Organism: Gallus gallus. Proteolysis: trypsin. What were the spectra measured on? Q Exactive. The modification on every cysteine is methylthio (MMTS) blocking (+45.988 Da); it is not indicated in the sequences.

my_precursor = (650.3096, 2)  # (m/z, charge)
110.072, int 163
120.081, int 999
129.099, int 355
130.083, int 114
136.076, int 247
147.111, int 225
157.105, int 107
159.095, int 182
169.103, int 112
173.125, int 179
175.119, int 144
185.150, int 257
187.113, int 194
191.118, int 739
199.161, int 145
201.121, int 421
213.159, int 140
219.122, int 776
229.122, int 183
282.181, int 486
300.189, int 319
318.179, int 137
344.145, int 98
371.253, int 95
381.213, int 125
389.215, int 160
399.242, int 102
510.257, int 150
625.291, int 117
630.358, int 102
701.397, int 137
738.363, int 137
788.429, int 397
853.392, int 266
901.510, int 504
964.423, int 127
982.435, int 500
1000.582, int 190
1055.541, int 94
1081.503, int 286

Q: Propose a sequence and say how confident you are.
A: AFVEDLDESFK
Estimated probability: 99%

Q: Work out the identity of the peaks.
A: immonium F = 120.081 | a2+ = 191.118 | y8+ = 982.435 | y9+ = 1081.503 | y7+ = 853.392 | y1+ = 147.111 | y4+ = 510.257 | y6+ = 738.363 | b3+ = 318.179 | y8-H2O+ = 964.423 | y3+ = 381.213 | y5+ = 625.291 | internal VED = 344.145

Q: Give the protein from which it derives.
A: Protein disulfide-isomerase TMX3 (TMX3, A0A8V0X9Y3), residues 49 to 59.